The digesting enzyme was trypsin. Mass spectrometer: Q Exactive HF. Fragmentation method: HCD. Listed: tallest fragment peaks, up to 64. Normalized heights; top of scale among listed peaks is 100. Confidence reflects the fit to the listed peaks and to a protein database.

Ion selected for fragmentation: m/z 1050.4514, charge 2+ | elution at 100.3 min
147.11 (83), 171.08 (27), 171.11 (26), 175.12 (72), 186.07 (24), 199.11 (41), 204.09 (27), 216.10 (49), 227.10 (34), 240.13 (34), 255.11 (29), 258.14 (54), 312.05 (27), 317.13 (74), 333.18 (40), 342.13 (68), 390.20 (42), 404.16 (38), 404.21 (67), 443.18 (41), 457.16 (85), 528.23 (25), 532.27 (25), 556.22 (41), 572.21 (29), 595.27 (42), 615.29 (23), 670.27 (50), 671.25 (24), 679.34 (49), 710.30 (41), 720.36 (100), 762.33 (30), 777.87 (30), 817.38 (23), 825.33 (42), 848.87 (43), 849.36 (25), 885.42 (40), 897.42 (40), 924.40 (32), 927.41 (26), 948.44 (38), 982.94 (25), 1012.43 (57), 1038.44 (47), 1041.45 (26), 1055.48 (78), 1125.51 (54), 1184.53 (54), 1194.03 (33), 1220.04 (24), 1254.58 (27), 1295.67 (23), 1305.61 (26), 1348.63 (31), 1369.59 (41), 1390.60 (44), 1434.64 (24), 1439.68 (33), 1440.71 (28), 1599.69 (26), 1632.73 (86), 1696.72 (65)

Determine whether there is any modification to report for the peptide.
Yep: oxidation on M13.

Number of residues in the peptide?
Number of residues: 19.

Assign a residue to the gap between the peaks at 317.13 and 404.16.
That is a gap of 87.03, so it matches serine (S) (residue mass 87.03).

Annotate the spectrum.
y1	147.11
b3	317.13
y3	333.18
b4	404.16
y4	404.21
internal PTED	443.18
y5	532.27
y6	679.34
y15²⁺	848.87
y8	897.42
y9-CH4SO	948.44
y9	1012.43
p-H2O²⁺	1041.45
y10	1125.51
y11	1254.58
y12	1369.59
y13-CH4SO	1434.64
y14	1599.69
y15-CH4SO	1632.73
y15	1696.72

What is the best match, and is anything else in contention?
{"MGQSPTEDELDAM[Oxidation]FQAADK": 0.99}

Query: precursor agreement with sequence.
Theory gives m/z 1050.4484; the error is then +2.8 ppm.

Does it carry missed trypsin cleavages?
No.

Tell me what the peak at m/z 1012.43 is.
m/z 1012.43 is y9: the last 9 residues (DAMFQAADK), charge 1+.

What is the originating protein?
EF-hand domain-containing protein (cal-5, Q18136, Caenorhabditis elegans), residues 50 to 68.